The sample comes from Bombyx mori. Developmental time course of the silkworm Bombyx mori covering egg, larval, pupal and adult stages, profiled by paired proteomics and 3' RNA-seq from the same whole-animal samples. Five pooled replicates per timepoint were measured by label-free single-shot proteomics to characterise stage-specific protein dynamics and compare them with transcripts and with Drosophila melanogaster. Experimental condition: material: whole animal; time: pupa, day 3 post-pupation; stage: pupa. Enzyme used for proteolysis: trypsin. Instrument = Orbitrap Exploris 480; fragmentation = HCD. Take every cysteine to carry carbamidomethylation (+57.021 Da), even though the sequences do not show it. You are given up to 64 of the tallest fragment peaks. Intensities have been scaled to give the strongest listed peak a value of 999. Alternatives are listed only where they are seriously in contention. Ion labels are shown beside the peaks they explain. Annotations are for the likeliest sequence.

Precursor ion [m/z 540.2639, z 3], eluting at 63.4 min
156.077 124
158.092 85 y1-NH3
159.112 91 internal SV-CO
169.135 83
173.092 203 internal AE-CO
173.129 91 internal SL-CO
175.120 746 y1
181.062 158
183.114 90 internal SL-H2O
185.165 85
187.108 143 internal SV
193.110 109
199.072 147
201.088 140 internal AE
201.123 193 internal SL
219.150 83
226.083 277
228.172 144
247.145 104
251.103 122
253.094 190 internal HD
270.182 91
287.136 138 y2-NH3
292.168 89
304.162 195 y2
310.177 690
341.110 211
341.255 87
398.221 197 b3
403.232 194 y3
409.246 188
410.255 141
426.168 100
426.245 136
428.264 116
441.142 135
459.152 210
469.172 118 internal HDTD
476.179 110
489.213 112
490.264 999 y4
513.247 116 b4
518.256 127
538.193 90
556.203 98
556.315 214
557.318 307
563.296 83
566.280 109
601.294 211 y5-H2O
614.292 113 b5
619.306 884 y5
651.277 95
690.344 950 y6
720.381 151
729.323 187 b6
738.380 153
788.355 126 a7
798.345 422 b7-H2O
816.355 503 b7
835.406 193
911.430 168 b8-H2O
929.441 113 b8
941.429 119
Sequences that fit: {"FLHDTDSLAESVER": "very high, 99%"}
Elemental formula: C69H107N19O26
Calculated mass: 1617.7635 Da
Precursor error: +4.0 ppm
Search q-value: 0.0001